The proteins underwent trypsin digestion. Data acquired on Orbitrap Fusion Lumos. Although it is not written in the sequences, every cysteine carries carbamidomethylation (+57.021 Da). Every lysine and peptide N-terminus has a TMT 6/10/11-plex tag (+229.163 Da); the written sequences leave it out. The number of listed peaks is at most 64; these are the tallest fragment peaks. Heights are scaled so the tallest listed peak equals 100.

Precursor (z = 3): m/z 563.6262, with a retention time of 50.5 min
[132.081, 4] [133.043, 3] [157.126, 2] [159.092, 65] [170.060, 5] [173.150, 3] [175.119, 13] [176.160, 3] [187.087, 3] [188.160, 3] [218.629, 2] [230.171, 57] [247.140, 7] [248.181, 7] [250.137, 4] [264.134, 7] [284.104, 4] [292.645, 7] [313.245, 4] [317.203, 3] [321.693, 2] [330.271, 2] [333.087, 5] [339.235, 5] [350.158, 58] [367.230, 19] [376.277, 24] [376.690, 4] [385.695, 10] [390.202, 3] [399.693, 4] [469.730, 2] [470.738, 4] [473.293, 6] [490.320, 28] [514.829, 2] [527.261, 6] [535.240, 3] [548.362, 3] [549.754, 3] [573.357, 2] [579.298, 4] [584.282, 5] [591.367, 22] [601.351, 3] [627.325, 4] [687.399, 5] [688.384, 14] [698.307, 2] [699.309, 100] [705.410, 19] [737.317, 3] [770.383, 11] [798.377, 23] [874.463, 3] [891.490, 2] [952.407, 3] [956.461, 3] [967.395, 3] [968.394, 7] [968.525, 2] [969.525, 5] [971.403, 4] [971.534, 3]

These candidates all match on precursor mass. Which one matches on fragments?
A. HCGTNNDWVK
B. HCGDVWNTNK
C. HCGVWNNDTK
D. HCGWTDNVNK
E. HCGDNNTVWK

Answer: B
b and y ions that find a matching peak: 6 for A, 15 for B, 6 for C, 7 for D and 8 for E.

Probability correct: 99%
Peak assignments: 133.043 = imm C(cam) | 159.092 = imm W | 230.171 = tag ion | 264.134 = b2^2 | 292.645 = b3^2 | 333.087 = internal CGD | 339.235 = a1 | 350.158 = b4^2 | 367.230 = b1 | 376.277 = y1 | 399.693 = b5^2 | 473.293 = y2-NH3 | 490.320 = y2 | 527.261 = b2 | 549.754 = b7^2 | 573.357 = y3-H2O | 584.282 = b3 | 591.367 = y3 | 687.399 = y4-H2O | 688.384 = y4-NH3 | 699.309 = b4 | 705.410 = y4 | 770.383 = a5 | 798.377 = b5 | 874.463 = y5-NH3 | 891.490 = y5